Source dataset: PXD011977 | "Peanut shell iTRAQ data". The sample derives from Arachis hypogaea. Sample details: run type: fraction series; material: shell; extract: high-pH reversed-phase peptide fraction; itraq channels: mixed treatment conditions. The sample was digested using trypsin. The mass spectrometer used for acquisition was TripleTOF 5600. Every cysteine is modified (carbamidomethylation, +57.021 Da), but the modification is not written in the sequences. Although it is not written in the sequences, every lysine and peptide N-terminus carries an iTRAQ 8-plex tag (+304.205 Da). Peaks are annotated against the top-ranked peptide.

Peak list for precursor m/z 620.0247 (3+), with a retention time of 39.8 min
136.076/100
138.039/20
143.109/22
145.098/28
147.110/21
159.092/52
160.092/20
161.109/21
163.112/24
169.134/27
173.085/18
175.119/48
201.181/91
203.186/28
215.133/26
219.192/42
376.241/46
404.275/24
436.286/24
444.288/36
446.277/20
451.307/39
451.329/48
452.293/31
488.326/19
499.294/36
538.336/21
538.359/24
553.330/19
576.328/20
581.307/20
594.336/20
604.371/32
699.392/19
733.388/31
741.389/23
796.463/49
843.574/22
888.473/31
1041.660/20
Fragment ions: 175.119: y(1), 436.286: b(5)(2+), 446.277: y(4), 594.336: y(11)(2+), 699.392: y(13)(2+), 888.473: y(8), 1041.660: b(7)
Best match: RIPTVVAEIETAVR 0.90
Modifications: only the fixed ones; Molecular formula: C75[13C]7H144N23[15N]O24; Precursor mass error: -25.1 ppm; Share of listed intensity explained: 14%; Backbone bonds with an ion: 7 of 13; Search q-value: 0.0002; Observed mass: 1857.052 Da; Order not fixed by the main ion series: I2-P3, T4-V5, E8-E10, T11-V13